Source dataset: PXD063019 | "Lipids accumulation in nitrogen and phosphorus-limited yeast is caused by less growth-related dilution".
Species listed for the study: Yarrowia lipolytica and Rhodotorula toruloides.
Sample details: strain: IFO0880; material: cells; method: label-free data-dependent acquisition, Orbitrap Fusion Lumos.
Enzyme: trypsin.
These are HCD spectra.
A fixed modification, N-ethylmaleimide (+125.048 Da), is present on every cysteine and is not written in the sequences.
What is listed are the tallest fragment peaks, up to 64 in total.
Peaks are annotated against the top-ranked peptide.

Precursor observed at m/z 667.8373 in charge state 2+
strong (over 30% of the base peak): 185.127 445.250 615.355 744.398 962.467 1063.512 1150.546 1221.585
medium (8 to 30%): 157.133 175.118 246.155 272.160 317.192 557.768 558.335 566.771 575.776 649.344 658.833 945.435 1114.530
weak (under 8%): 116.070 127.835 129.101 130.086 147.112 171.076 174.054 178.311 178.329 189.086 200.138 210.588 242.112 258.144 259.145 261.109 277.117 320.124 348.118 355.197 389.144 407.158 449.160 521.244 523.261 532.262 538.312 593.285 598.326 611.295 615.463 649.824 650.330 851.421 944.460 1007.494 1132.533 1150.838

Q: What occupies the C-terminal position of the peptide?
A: Residue: arginine (R).

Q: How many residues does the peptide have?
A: Residue count: 12.

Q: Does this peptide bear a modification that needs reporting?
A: Yes, dioxidation on W5.

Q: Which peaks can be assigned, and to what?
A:
| m/z | ion |
|---|---|
| 175.118 | y1 +R |
| 246.155 | y2 +A |
| 317.192 | y3 +A |
| 445.250 | y4 +Q |
| 558.335 | y5 +I |
| 615.355 | y6 +G |
| 744.398 | y7 +E |
| 962.467 | y8 +W[Dioxidation] |
| 1063.512 | y9 +T |
| 532.262 | y9++ |
| 1150.546 | y10 +S |
| 575.776 | y10++ |
| 1221.585 | y11 +A |
| 611.295 | y11++ |
| 185.127 | b2 +IA |
| 272.160 | b3 +S |
| 598.326 | y6-NH3 |
| 944.460 | y8-H2O |
| 945.435 | y8-NH3 |
| 1132.533 | y10-H2O |
| 566.771 | y10-H2O++ |
| 355.197 | b4-H2O |
| 157.133 | a2 |
| 658.833 | prec-H2O++ |
| 171.076 | internal-ST-H2O |
| 189.086 | internal-ST |
| 320.124 | internal-TW[Dioxidation] |
| 348.118 | internal-W[Dioxidation]E |
| 389.144 | internal-STW[Dioxidation]-H2O |
| 407.158 | internal-STW[Dioxidation] |

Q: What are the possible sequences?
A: IASTW[Dioxidation]EGIQAAR - fairly confident, 90%